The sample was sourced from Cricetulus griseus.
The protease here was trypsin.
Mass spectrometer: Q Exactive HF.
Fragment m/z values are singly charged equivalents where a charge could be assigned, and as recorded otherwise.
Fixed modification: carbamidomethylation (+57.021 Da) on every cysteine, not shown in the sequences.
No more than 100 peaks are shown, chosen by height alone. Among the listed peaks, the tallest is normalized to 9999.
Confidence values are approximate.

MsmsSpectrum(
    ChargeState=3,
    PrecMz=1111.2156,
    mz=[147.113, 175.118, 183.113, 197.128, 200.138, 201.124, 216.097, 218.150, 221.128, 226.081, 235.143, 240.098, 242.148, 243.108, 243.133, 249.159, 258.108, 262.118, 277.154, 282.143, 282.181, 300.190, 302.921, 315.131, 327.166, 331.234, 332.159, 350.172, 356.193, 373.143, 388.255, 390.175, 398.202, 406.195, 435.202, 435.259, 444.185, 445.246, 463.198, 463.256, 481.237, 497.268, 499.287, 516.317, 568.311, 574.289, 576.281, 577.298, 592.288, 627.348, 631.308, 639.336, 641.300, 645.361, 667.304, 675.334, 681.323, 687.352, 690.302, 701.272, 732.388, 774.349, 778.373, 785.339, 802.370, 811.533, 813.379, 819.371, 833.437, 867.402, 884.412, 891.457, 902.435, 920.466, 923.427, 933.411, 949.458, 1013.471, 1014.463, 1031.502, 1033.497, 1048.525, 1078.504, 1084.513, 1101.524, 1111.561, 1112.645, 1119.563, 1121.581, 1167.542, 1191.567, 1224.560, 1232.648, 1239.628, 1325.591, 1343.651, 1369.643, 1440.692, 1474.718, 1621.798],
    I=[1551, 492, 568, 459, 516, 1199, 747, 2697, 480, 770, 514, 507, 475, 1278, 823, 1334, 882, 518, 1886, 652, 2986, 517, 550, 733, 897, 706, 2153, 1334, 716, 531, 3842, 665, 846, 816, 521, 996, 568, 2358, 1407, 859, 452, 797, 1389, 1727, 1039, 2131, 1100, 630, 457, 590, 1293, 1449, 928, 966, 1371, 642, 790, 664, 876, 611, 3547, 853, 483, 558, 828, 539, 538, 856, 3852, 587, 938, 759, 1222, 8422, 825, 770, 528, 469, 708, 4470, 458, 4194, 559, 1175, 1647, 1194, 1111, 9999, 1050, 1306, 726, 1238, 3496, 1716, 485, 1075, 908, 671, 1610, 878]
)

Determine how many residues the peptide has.
Residues: 30.

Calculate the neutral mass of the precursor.
3330.625 Da, found by subtracting 1.00728 from the m/z and multiplying the difference by 3.

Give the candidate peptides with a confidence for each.
LSVYLEGFQEDLNTTFNQLAQSTSEQGLAK
Conf.: 98%

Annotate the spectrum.
1119.56 -> y11 | 920.47 -> y9 | 1031.50 -> y10-NH3 | 1048.53 -> y10 | 833.44 -> y8 | 388.26 -> y4 | 732.39 -> y7 | 1232.65 -> y12 | 282.18 -> b3-H2O | 218.15 -> y2 | 445.25 -> b4-H2O | 332.16 -> SVY-H2O internal | 277.15 -> YL internal | 516.32 -> y5 | 147.11 -> y1 | 499.29 -> y5-NH3 | 249.16 -> YL-CO internal | 350.17 -> SVY internal | 243.11 -> NQ internal | 201.12 -> b2 | 435.26 -> a4 | 645.36 -> y6 | 1369.64 -> y25-H2O++ | 258.11 -> QE internal | 463.26 -> b4 | 243.13 -> LE internal | 406.20 -> YLE internal | 891.46 -> b8-H2O | 216.10 -> NT internal | 315.13 -> EQG internal | 356.19 -> NQL internal | 331.23 -> y3 | 390.18 -> FNQ internal | 627.35 -> y6-H2O | 183.11 -> b2-H2O | 262.12 -> FN internal | 300.19 -> b3 | 200.14 -> y2-H2O | 240.10 -> QE-H2O internal | 242.15 -> QL internal

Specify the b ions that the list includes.
b2, b3 and b4.